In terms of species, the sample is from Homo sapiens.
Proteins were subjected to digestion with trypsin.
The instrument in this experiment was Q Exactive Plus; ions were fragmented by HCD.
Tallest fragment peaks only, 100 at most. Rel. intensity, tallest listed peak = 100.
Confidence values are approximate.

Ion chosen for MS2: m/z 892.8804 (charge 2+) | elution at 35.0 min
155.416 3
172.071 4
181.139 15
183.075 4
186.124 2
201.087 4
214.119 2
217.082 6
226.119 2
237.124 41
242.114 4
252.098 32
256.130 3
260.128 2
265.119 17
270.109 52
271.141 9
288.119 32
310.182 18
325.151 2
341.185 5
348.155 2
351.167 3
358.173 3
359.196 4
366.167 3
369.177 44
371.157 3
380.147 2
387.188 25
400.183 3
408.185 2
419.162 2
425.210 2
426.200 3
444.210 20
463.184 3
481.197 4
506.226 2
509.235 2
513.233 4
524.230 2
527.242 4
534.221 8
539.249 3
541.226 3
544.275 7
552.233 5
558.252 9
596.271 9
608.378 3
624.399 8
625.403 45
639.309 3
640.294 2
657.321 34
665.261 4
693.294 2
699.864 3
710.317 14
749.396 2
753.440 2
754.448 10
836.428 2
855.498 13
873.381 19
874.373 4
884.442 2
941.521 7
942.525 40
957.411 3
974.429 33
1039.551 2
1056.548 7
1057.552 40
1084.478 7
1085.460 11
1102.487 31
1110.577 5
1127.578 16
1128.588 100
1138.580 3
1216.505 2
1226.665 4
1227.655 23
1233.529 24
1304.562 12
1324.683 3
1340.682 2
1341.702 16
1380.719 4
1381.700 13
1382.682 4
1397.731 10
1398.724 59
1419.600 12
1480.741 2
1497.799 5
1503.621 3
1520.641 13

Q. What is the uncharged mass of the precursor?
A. Mass (neutral) 1783.746 Da, computed as (m/z − 1.00728) × 2.

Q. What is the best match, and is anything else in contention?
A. TYTDAMQTYNGNDER[Label:13C(6)]
How sure: 0.99

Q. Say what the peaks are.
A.
- y1, 181.139
- a2, 237.124
- b2, 265.119
- int. TDA-H2O, 270.109
- int. TDA, 288.119
- y2, 310.182
- b3-H2O, 348.155
- b3, 366.167
- int. YTD, 380.147
- y3-NH3, 408.185
- int. TDAM, 419.162
- y3, 425.210
- b4-H2O, 463.184
- b4, 481.197
- b5-H2O, 534.221
- y4, 539.249
- b5, 552.233
- y5, 596.271
- b6-H2O, 665.261
- y6-NH3, 693.294
- y6, 710.317
- y7, 873.381
- y8-NH3, 957.411
- y8, 974.429
- y9-H2O, 1084.478
- y9-NH3, 1085.460
- y9, 1102.487
- y10-NH3, 1216.505
- y10, 1233.529
- y11, 1304.562
- y12, 1419.600
- y13-NH3, 1503.621
- y13, 1520.641

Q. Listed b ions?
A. b2, b3, b4 and b5.

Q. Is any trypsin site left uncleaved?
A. None were missed.

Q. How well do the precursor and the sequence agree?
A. By calculation the m/z is 892.8780, which means an error of +2.7 ppm.